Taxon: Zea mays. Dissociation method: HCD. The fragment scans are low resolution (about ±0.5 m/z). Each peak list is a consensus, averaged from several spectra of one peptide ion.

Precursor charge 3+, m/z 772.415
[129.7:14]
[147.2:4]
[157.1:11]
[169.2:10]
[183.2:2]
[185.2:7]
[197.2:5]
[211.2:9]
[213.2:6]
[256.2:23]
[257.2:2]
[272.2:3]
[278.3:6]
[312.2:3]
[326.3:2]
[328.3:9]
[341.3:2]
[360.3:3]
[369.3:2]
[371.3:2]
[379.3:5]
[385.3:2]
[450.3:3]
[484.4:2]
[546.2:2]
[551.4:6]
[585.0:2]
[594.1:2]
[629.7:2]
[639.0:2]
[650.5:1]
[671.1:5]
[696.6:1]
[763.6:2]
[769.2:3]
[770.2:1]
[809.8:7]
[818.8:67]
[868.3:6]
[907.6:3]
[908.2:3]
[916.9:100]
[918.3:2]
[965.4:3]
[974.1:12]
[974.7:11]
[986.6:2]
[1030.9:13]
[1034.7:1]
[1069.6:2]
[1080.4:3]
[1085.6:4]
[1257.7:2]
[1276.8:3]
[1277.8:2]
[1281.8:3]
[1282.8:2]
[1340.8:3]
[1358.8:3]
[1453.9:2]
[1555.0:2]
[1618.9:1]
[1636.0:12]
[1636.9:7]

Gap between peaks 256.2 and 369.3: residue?
Observed 113.1, residue mass 113.1, matched to leucine or isoleucine (L/I).

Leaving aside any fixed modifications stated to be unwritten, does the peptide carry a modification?
No modifications to list.

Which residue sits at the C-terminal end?
Lysine (K)

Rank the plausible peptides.
GVVLDPVPFDIERDLVTATMK
Conf.: secure

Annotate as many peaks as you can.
{"147.2": "y1", "157.1": "b2", "185.2": "b4²⁺", "256.2": "b3", "278.3": "y2", "369.3": "b4", "379.3": "y3", "450.3": "y4", "484.4": "b5", "546.2": "y14³⁺", "551.4": "y5", "639.0": "y11²⁺", "650.5": "y6", "818.8": "y14²⁺", "916.9": "y16²⁺", "974.1": "y17²⁺", "1030.9": "y18²⁺", "1034.7": "y9", "1080.4": "y19²⁺", "1276.8": "y11", "1277.8": "y11 iso1", "1281.8": "b12", "1282.8": "b12 iso1", "1636.0": "y14", "1636.9": "y14 iso1"}